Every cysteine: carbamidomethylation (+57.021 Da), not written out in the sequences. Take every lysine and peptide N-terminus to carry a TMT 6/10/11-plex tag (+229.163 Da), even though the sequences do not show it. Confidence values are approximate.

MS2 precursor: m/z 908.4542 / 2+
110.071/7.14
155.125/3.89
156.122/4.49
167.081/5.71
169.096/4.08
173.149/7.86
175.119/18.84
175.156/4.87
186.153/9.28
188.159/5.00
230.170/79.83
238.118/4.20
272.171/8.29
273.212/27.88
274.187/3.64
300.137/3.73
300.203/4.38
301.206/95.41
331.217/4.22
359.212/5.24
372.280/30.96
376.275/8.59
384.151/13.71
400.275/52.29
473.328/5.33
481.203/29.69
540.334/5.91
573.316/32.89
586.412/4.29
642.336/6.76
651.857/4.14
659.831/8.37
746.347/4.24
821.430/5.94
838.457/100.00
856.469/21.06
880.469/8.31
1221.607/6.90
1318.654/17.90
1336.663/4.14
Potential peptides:
- AVPPGNDPVS(ph)PAMVR (confidence 99%)
Chemical formula: C73[13C]4H128N20[15N]O25PS
Source protein: Ubiquitin carboxyl-terminal hydrolase 19 (USP19, O94966)
Location: 235-249
Species: Homo sapiens
Measured neutral mass: 1814.894 Da
Stretches of unproven order: P3-D7, P8-S10, P11-M13
Ions assigned: 169.096 -> internal PA, 175.119 -> y1, 230.170 -> intact tag, 273.212 -> a1, 274.187 -> y2, 300.137 -> internal PAM, 301.206 -> b1, 372.280 -> a2, 384.151 -> internal PGND, 400.275 -> b2, 481.203 -> internal PPGND, 573.316 -> y5, 642.336 -> y6-H3PO4, 659.831 -> y13-H3PO4^2+, 838.457 -> y8-H3PO4, 880.469 -> b7, 1221.607 -> y12-H3PO4, 1318.654 -> y13-H3PO4

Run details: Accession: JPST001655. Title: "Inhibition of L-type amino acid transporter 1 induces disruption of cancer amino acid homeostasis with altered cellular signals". The origin of the sample is Homo sapiens. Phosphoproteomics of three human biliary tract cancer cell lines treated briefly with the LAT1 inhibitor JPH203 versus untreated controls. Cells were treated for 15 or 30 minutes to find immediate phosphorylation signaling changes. The sample: material: biliary tract cancer cells; strain: KKU-100; time: 15 min; extract: Fe(III)-IMAC phosphopeptide enrichment. Protein cleavage by trypsin. Analysis was carried out on Q Exactive.